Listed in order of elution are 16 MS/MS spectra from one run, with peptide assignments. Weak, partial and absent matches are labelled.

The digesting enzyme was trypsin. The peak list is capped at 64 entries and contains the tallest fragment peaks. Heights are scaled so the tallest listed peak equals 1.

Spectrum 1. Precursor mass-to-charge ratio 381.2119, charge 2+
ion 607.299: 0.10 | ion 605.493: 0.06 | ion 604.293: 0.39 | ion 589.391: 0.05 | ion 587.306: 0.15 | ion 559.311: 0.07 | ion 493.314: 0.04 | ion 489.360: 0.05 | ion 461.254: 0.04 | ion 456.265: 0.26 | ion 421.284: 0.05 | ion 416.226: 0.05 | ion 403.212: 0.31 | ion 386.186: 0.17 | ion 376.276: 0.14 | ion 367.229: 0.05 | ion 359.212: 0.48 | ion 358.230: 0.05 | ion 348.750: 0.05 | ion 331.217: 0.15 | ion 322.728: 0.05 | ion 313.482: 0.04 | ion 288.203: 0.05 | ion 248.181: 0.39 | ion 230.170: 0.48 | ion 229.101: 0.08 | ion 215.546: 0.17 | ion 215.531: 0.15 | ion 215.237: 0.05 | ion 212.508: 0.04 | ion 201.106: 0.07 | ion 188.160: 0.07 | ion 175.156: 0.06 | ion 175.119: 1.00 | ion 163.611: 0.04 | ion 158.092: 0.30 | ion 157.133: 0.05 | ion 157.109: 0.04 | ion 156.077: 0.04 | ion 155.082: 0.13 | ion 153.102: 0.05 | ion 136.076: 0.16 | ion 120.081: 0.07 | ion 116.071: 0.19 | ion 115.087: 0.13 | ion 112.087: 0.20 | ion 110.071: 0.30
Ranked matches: not identified

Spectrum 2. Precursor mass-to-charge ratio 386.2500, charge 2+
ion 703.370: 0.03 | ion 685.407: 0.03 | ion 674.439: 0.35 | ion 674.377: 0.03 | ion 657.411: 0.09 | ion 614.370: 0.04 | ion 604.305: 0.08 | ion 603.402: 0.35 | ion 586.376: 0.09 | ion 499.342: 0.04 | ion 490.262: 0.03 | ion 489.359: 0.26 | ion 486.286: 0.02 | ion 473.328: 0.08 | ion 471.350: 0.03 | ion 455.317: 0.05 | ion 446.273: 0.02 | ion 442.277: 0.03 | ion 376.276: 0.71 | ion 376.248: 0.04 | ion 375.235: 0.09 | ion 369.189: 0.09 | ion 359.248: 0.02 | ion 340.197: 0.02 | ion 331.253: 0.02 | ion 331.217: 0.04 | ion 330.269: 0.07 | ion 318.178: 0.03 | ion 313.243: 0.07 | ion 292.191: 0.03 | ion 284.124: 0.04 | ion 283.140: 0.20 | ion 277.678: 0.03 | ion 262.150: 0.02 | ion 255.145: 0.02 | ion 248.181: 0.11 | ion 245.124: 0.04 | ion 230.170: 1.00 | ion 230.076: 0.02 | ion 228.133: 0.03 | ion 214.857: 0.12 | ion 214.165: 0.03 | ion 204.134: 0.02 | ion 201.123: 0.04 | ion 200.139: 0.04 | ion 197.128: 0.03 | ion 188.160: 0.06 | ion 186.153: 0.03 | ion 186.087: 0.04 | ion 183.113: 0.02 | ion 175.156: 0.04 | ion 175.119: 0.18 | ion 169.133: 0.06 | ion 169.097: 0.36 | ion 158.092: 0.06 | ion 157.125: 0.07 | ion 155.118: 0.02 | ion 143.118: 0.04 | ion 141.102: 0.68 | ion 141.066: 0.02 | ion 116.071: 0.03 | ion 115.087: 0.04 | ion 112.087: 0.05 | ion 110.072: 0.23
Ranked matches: no reliable match

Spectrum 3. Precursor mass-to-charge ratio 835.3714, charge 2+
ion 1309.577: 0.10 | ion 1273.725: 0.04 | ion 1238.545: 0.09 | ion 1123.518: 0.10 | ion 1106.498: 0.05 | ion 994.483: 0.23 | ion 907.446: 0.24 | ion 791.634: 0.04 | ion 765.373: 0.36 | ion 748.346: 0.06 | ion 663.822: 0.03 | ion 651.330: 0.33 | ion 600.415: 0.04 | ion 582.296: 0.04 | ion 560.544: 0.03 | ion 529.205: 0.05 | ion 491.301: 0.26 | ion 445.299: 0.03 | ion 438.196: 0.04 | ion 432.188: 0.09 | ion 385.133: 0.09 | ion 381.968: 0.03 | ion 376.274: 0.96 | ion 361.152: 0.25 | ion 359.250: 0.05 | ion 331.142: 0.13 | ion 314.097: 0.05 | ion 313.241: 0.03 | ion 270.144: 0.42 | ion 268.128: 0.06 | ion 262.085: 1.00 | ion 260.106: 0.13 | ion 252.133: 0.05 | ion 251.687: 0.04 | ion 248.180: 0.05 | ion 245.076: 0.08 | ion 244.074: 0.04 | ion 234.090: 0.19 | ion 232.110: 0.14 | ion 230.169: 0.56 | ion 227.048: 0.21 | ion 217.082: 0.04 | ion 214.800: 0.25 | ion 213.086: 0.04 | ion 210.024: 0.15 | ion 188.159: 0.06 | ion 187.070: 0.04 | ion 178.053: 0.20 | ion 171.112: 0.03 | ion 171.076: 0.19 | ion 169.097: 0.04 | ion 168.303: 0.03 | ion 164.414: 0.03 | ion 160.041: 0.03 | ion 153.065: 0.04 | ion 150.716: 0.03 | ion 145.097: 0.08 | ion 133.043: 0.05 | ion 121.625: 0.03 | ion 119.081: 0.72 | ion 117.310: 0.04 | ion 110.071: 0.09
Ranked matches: no peptide assigned

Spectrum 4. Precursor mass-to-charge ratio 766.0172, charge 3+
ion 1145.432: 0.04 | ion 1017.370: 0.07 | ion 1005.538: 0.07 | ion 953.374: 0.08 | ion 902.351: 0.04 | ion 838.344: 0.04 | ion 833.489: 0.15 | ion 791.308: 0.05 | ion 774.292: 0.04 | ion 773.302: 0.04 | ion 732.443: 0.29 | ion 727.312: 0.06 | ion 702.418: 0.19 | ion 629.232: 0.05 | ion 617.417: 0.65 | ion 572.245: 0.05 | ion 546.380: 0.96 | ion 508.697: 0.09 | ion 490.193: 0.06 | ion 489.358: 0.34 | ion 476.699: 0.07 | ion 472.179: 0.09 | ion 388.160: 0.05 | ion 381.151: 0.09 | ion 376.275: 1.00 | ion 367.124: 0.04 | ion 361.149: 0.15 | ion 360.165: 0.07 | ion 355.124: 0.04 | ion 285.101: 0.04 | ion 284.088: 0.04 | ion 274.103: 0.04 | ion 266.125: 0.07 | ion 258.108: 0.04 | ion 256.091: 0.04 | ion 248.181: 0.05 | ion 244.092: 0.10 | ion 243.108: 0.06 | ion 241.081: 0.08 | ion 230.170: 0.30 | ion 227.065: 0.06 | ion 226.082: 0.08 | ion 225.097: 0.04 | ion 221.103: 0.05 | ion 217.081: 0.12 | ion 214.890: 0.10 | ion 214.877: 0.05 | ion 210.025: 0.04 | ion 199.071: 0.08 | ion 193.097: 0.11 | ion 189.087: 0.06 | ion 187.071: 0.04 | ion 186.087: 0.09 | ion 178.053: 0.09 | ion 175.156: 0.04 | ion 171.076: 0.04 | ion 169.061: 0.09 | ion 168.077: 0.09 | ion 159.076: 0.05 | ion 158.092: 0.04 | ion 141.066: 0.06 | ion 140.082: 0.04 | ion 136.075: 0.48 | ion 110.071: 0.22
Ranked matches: unidentified

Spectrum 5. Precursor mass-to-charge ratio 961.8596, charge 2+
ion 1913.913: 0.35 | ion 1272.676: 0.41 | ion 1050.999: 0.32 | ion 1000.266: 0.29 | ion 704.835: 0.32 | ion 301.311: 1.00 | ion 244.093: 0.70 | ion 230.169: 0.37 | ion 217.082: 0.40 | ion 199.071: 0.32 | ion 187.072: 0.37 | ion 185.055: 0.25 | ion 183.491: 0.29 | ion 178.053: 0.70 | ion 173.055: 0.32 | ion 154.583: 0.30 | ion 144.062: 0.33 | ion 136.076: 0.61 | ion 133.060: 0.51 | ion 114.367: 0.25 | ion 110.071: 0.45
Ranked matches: no confident match

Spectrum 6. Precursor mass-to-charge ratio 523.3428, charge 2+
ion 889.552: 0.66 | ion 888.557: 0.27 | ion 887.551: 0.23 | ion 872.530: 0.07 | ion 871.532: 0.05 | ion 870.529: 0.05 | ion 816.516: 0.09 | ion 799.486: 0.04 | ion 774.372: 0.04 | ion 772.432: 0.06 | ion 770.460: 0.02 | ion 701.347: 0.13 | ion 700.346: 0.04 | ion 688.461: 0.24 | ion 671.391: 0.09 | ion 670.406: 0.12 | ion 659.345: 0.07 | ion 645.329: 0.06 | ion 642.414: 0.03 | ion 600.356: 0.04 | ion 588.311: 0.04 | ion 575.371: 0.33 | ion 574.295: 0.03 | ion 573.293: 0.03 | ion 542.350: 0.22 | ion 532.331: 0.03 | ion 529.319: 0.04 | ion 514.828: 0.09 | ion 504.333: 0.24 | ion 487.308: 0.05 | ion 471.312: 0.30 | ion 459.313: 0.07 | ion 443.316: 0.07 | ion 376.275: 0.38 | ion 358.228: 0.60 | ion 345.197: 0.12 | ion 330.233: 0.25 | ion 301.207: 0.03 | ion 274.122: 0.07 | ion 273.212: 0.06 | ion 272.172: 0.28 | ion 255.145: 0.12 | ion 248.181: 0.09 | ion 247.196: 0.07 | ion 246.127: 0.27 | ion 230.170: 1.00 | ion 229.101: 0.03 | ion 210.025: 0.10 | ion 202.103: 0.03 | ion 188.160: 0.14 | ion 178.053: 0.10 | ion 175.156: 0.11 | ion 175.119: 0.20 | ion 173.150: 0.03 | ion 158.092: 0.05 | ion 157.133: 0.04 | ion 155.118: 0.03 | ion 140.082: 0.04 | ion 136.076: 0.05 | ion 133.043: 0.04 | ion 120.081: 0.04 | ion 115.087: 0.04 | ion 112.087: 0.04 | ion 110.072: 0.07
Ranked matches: no peptide assigned

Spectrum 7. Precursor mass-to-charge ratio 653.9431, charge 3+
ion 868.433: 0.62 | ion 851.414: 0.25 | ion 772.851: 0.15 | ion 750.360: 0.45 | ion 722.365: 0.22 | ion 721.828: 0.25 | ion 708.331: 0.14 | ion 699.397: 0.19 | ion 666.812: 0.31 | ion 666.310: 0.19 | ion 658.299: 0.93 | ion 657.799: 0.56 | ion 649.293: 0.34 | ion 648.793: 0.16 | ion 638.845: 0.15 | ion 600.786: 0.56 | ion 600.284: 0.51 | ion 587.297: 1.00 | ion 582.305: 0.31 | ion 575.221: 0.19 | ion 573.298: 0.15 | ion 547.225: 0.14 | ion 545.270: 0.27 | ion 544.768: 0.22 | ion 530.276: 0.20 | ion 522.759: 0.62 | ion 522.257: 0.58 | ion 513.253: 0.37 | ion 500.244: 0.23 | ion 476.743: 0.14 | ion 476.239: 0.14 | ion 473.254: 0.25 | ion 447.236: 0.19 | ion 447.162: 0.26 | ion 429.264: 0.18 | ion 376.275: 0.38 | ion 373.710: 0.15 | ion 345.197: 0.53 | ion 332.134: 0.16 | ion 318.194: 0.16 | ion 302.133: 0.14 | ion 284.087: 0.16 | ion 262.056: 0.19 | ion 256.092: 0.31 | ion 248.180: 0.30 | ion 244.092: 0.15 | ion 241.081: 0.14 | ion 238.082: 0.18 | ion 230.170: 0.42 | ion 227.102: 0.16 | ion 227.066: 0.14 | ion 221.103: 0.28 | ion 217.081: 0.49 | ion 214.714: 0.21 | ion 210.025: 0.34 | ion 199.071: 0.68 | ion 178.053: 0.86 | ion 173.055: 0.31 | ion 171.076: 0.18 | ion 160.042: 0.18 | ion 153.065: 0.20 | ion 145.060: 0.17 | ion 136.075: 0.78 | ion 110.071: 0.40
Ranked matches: unassigned

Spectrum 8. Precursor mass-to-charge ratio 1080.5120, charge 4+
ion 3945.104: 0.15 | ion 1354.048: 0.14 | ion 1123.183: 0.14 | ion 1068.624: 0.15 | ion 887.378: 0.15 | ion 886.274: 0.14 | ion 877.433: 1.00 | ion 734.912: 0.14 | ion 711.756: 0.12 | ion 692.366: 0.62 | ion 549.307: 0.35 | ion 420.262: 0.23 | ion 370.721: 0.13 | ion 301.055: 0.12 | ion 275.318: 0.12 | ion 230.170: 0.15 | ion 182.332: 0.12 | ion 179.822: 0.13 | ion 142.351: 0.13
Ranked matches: unidentified

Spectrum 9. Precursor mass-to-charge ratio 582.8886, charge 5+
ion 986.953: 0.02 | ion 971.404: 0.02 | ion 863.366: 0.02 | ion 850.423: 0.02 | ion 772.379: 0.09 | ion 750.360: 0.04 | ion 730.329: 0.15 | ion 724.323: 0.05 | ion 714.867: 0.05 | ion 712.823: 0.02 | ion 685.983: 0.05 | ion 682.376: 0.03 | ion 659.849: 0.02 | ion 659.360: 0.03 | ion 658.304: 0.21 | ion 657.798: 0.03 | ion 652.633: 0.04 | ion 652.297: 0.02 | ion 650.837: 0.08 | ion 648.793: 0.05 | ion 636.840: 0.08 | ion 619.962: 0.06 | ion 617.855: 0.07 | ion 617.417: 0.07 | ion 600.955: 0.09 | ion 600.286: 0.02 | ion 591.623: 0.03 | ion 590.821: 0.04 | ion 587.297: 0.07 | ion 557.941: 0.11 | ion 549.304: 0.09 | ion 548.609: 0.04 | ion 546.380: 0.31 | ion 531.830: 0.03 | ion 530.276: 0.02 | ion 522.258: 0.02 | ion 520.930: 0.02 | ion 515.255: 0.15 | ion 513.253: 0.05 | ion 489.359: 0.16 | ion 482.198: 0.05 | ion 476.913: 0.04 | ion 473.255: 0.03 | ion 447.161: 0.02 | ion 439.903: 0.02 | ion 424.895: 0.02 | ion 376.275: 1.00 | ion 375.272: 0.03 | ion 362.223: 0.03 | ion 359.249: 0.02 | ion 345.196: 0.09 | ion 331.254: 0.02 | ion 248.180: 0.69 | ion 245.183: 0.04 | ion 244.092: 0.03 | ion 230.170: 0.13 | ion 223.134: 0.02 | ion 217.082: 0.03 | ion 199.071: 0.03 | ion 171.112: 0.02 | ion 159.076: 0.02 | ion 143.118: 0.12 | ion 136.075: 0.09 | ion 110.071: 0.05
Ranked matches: no peptide assigned

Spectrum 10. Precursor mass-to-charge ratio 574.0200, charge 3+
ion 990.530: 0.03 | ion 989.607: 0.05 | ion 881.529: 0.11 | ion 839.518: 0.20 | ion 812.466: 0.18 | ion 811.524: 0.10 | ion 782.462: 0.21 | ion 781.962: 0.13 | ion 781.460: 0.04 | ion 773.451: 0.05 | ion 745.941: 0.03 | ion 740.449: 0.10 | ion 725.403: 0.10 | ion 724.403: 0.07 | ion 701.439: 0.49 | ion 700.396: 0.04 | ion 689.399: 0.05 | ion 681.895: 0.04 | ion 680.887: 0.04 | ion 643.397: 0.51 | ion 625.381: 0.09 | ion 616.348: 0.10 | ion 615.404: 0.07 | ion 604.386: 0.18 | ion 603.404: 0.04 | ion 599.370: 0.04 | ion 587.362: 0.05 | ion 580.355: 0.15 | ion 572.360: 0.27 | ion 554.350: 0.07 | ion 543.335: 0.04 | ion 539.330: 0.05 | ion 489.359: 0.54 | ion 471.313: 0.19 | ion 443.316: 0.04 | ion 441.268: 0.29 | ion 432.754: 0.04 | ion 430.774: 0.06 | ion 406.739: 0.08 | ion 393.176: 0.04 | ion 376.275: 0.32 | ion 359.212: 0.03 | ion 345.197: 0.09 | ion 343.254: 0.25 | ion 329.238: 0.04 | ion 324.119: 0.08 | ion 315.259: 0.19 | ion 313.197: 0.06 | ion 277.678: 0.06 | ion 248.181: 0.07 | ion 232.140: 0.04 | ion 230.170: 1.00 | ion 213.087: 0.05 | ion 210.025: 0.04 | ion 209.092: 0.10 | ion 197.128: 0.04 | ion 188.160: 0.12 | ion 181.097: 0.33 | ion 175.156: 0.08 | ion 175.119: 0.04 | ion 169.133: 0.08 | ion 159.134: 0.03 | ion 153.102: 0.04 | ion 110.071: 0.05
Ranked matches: no peptide assigned

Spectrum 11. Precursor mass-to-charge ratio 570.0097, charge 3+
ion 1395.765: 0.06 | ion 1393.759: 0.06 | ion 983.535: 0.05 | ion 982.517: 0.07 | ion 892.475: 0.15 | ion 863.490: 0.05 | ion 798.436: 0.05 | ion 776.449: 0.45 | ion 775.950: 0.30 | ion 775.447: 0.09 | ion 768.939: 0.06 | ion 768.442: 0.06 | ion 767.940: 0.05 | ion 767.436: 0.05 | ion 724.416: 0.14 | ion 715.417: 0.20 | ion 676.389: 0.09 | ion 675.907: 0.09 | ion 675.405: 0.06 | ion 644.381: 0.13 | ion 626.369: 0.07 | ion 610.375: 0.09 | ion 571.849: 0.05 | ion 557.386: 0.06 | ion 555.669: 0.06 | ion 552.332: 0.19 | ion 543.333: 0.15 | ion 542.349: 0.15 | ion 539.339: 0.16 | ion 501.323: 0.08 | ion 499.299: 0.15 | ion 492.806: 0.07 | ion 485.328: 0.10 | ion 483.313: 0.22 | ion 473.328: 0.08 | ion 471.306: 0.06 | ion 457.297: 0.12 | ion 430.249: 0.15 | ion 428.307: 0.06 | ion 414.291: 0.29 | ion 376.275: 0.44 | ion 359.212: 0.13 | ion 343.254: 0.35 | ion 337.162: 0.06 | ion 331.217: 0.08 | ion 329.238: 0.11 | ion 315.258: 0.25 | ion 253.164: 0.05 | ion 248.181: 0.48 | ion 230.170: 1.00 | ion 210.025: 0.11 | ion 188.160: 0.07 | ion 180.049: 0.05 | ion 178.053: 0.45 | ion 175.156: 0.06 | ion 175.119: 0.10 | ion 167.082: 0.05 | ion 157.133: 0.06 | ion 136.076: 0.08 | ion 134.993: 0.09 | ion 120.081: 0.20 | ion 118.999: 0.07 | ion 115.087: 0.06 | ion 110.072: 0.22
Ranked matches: {"[TMT6plex]-EAITAIRNAYK[TMT6plex]": "very strong"}
Ions assigned: intact tag = 230.170 | y1 = 376.275 | b5 = 715.417 | y2 = 539.339 | b3 = 543.333 | b2 = 430.249 | y4 = 724.416 | b1 = 359.212 | b4 = 644.381 | y10^2+ M+1 = 675.907 | y3 = 610.375 | Y immonium = 136.076 | a1 = 331.217 | b7^2+ = 492.806 | b4-H2O = 626.369 | y10^2+ = 675.405 | y5-NH3 = 863.490

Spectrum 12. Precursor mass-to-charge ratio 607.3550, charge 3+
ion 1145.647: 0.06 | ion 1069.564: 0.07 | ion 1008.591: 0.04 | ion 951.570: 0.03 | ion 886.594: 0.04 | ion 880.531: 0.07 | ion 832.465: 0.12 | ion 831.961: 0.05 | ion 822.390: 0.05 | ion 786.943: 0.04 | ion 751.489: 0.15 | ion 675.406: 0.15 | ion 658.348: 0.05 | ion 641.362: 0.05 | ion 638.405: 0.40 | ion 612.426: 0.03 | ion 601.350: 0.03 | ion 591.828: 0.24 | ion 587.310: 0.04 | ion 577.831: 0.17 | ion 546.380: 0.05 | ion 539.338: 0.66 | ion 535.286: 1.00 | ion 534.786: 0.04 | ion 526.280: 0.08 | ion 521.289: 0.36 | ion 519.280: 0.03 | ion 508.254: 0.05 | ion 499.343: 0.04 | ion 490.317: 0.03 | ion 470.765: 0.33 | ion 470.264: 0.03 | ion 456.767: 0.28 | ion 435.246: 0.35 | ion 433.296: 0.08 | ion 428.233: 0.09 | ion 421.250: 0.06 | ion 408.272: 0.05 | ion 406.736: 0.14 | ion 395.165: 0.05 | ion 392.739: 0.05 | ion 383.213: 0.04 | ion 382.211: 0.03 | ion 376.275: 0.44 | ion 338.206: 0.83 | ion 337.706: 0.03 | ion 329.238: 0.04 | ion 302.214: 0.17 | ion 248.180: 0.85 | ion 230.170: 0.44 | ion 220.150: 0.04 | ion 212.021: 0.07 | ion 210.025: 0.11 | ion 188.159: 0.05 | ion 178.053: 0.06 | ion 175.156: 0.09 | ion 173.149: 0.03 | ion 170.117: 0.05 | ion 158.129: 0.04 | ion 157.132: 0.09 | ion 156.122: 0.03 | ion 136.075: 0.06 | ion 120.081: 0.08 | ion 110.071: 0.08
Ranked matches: unknown

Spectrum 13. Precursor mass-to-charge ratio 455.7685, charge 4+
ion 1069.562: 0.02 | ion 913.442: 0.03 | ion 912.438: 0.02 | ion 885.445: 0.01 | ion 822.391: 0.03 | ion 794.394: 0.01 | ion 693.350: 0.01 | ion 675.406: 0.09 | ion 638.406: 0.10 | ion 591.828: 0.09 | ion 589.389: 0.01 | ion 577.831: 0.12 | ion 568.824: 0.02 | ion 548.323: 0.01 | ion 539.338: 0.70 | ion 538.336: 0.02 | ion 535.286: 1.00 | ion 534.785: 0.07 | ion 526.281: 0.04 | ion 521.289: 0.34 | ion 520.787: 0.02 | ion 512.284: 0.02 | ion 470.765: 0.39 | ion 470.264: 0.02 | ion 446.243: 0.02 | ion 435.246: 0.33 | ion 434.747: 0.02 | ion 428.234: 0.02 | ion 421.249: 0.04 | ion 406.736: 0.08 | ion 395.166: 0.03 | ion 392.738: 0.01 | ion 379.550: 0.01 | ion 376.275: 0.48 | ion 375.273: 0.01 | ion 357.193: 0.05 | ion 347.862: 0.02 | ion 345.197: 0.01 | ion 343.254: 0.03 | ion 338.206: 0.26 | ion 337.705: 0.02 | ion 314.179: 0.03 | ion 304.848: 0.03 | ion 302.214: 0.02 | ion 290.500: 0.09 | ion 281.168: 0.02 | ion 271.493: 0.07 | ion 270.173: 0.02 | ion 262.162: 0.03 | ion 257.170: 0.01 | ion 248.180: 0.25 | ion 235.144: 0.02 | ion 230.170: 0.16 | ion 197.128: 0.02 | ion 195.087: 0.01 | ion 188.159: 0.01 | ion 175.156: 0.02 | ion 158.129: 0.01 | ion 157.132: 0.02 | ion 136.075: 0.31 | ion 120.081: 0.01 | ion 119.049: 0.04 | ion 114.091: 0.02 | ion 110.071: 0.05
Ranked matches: no peptide assigned

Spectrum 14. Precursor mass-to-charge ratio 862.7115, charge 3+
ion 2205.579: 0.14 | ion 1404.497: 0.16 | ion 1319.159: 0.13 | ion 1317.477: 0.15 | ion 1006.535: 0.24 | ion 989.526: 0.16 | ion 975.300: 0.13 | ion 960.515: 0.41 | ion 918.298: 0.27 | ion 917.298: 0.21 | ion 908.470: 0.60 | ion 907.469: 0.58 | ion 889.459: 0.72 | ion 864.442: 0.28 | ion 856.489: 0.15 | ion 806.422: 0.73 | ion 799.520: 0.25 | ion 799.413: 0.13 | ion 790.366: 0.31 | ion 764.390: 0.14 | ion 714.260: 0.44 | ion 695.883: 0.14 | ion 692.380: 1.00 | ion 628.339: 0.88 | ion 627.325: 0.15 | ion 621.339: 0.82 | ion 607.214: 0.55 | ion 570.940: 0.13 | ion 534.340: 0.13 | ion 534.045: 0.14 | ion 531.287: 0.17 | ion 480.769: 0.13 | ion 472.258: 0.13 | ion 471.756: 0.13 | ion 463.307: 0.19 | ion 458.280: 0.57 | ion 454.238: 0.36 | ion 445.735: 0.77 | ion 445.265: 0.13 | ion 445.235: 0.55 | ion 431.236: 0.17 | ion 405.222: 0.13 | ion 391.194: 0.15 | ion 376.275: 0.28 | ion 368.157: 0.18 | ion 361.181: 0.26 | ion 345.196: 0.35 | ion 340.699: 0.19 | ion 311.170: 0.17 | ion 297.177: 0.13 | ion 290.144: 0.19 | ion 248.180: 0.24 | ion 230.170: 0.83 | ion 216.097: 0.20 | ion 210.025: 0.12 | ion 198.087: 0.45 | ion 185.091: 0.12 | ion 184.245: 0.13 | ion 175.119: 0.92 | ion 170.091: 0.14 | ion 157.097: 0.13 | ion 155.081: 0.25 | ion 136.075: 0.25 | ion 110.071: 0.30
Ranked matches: none found

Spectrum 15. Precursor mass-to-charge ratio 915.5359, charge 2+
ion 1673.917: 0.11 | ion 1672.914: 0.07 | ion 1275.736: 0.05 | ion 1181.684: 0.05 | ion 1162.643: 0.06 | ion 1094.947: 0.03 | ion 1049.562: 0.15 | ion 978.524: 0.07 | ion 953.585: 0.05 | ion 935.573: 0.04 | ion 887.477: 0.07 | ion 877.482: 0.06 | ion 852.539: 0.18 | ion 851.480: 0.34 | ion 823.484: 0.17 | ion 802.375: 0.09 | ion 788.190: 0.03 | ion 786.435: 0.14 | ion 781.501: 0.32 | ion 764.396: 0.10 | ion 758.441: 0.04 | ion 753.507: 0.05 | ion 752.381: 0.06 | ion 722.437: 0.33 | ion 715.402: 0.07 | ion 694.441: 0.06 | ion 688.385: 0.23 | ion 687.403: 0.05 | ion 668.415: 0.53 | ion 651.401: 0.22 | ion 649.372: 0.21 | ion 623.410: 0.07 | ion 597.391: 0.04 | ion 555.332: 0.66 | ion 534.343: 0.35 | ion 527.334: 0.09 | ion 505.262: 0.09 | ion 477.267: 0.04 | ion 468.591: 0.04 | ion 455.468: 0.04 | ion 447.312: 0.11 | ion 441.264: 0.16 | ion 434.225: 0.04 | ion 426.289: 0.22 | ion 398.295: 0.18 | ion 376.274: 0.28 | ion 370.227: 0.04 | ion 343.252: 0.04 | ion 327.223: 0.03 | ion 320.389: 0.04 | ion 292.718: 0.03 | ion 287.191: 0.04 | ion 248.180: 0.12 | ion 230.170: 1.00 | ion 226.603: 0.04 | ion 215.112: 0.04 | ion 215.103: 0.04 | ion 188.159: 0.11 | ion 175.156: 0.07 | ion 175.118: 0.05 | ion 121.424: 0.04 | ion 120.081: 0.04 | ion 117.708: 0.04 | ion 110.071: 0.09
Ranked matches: no reliable match

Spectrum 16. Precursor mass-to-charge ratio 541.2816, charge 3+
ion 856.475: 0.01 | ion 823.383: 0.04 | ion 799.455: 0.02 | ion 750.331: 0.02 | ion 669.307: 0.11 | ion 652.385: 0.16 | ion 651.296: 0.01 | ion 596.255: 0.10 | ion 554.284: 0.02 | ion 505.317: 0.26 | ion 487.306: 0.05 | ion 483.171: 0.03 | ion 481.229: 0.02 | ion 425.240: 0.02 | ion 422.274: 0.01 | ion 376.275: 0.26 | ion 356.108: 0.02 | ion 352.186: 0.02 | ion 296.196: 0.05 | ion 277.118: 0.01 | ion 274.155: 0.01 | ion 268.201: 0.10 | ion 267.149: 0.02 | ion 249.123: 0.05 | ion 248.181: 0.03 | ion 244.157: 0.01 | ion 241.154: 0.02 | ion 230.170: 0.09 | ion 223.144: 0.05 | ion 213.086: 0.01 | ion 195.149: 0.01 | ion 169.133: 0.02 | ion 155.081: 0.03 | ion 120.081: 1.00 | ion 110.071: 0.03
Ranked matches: not identified